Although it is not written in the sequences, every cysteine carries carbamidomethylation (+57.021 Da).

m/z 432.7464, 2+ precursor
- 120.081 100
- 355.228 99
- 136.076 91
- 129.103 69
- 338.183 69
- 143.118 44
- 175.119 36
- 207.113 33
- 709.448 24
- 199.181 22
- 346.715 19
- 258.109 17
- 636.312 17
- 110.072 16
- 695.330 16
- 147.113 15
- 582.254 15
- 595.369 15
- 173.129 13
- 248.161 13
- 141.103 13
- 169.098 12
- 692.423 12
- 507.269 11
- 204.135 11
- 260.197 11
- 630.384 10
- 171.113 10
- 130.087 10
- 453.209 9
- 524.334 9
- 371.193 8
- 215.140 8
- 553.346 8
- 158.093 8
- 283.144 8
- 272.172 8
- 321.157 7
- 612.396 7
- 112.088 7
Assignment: AYADALLK
Certainty: high
Formula: C40H65N9O12
Monoisotopic mass: 863.4753 Da
Error: +3.4 ppm
Bonds covered: 3 of 7
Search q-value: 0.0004
Order not fixed by the main ion series: A1-Y2, A3-L6
Peaks accounted for:
- 120.081 100 <unassigned>
- 355.228 99 <unassigned>
- 136.076 91 <Imm-Y>
- 129.103 69 <y1-H2O>
- 338.183 69 <unassigned>
- 143.118 44 <unassigned>
- 175.119 36 <unassigned>
- 207.113 33 <a2>
- 709.448 24 <unassigned>
- 199.181 22 <unassigned>
- 346.715 19 <unassigned>
- 258.109 17 <unassigned>
- 636.312 17 <unassigned>
- 110.072 16 <unassigned>
- 695.330 16 <unassigned>
- 147.113 15 <y1>
- 582.254 15 <unassigned>
- 595.369 15 <unassigned>
- 173.129 13 <unassigned>
- 248.161 13 <unassigned>
- 141.103 13 <unassigned>
- 169.098 12 <unassigned>
- 692.423 12 <unassigned>
- 507.269 11 <unassigned>
- 204.135 11 <unassigned>
- 260.197 11 <y2>
- 630.384 10 <y6>
- 171.113 10 <unassigned>
- 130.087 10 <y1-NH3>
- 453.209 9 <unassigned>
- 524.334 9 <unassigned>
- 371.193 8 <unassigned>
- 215.140 8 <unassigned>
- 553.346 8 <unassigned>
- 158.093 8 <unassigned>
- 283.144 8 <unassigned>
- 272.172 8 <unassigned>
- 321.157 7 <unassigned>
- 612.396 7 <unassigned>
- 112.088 7 <unassigned>

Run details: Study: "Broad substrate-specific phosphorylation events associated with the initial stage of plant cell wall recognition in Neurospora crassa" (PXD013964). The sample analysed here came from Neurospora crassa. Sample details: strain: FGSC 2489; genotype: wild type; medium: Vogel's salts, pre-grown on 2% sucrose; treatment: cellobiose; dose: 0.5%; time: 2 minute. The peptides result from digestion with trypsin. Data acquired on Q Exactive.